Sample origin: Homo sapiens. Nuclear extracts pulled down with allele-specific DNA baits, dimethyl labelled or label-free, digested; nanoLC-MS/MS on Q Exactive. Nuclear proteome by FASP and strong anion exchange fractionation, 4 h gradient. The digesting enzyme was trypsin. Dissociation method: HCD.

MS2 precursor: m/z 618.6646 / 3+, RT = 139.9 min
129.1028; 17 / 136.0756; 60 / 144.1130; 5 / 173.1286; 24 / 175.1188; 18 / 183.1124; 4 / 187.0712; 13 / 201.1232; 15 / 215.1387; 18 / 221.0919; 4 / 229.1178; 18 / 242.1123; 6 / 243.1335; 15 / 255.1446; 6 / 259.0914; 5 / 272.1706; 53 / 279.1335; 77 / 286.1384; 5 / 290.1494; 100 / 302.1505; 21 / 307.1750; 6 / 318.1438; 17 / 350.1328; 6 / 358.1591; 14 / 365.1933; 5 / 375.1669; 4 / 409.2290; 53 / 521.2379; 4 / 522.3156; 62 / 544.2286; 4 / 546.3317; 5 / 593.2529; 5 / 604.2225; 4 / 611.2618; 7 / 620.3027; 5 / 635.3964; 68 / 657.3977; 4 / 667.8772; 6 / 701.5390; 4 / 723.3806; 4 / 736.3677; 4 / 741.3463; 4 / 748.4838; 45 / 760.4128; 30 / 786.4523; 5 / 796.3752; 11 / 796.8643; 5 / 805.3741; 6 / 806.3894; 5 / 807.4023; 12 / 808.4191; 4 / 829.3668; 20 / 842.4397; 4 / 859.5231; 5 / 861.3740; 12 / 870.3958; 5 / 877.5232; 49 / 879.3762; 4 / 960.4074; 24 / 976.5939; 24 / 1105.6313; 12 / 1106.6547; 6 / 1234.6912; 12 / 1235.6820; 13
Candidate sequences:
1) [+43.0058]-KYGEVEEVEILLHPR: almost certain, 99%
PTMs: carbamylation on the N-terminus | Molecular formula: C83H132N22O26 | Calculated mass: 1852.9683 Da | Error: +2.0 ppm | Matched intensity: 61% | Protein match: Histone-lysine N-methyltransferase SETD1A (SETD1A, O15047) | Residues: 116-130 | Species: Homo sapiens | Neutral mass: 1852.972 Da
Fragment assignments: 175.1188 y1, 272.1706 y2, 409.2290 y3, 522.3156 y4, 635.3964 y5, 748.4838 y6, 877.5232 y7, 976.5939 y8, 1105.6313 y9, 1234.6912 y10, 760.4128 y13 2+, 521.2379 b4, 620.3027 b5, 723.3806 b12 2+, 255.1446 y2-NH3, 859.5231 y7-H2O, 318.1438 b2-NH3, 375.1669 b3-NH3, 861.3740 b7-NH3, 144.1130 a1, 307.1750 a2, 187.0712 int. GE, 201.1232 int. EV-CO, 215.1387 int. EI-CO, 221.0919 int. YG, 229.1178 int. EV, 243.1335 int. EI, 259.0914 int. EE, 286.1384 int. GEV, 350.1328 int. YGE, 358.1591 int. EVE, 136.0756 imm(Y)